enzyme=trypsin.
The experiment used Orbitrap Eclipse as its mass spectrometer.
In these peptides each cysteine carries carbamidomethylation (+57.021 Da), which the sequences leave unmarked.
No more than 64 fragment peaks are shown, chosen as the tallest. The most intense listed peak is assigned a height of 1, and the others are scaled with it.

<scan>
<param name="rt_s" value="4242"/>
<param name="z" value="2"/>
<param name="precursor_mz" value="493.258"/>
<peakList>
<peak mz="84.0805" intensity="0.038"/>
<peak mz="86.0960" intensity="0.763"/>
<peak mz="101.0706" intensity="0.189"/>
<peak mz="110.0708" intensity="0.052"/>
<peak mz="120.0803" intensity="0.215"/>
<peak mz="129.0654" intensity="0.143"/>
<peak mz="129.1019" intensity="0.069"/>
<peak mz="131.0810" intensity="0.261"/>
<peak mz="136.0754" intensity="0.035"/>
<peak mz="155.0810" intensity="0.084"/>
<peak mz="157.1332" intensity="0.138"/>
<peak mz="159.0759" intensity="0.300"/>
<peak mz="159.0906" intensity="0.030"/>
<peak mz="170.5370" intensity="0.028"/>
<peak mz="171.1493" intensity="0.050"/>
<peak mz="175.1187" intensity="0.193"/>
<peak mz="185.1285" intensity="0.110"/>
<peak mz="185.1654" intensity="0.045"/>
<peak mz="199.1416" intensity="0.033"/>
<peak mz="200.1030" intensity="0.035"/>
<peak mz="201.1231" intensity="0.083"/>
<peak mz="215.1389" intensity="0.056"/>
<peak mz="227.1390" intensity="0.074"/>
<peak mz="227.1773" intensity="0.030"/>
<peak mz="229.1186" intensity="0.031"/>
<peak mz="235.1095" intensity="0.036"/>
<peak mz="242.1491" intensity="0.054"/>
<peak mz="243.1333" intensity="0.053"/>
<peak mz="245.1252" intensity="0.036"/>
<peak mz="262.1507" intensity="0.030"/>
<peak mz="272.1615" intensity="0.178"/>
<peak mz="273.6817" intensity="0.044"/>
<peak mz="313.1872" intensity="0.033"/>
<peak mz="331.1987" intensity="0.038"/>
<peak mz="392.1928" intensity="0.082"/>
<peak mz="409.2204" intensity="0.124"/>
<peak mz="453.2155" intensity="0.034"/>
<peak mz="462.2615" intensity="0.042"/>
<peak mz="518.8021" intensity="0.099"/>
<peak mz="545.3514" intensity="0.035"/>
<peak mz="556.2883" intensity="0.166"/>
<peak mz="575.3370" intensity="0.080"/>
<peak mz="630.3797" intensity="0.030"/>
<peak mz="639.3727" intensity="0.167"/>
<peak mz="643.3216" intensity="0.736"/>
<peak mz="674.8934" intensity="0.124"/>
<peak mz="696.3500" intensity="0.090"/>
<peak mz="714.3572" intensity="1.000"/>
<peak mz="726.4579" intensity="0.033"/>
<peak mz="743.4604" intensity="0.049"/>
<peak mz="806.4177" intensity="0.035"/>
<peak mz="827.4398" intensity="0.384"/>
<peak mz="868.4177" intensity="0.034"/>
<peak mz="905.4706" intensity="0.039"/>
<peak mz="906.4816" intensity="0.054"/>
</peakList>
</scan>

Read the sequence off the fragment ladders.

At charge 2+, a precursor m/z of 493.258 gives a neutral mass of 984.501 Da.

We read the y series from the C-terminus, starting from water plus a proton (19.018):
y1 175.1187: +156.1009 = R
y2 262.1507: +87.0320 = S
y3 409.2204: +147.0697 = F
y4 556.2883: +147.0679 = F
y5 643.3216: +87.0333 = S
y6 714.3572: +71.0356 = A
y7 827.4398: +113.0826 = L/I
Step from the final y ion to the whole peptide (MH+): 158.07 = a gap that may be A + S, or G + T (this step gives no order)

Beginning at a proton (1.007), read the b ions from the N-terminus:
b2 159.0759: +158.0686 = a gap that may be A + S, or G + T (this step gives no order)
b3 272.1615: +113.0856 = L/I

Combined: <gap 158.0686>LASFFSR. These steps give only the mass of each gap. Read L as L or I.

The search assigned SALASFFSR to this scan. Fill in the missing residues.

The gap of 158.0686 is SA, calculated 158.069.
Whole peptide: calculated 984.503 Da, measured 984.501.

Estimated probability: 99%
Fragment annotation: {"imm(L/I)": 86.0960, "imm(F)": 120.0803, "a2+": 131.0810, "internal-AL-CO": 157.1332, "b2+": 159.0759, "y1+": 175.1187, "internal-AL": 185.1285, "internal-SF": 235.1095, "y2-NH3+": 245.1252, "y2+": 262.1507, "b3+": 272.1615, "y3-NH3+": 392.1928, "y3+": 409.2204, "internal-ASFF": 453.2155, "y4+": 556.2883, "y5+": 643.3216, "y6-H2O+": 696.3500, "y6+": 714.3572, "y7+": 827.4398}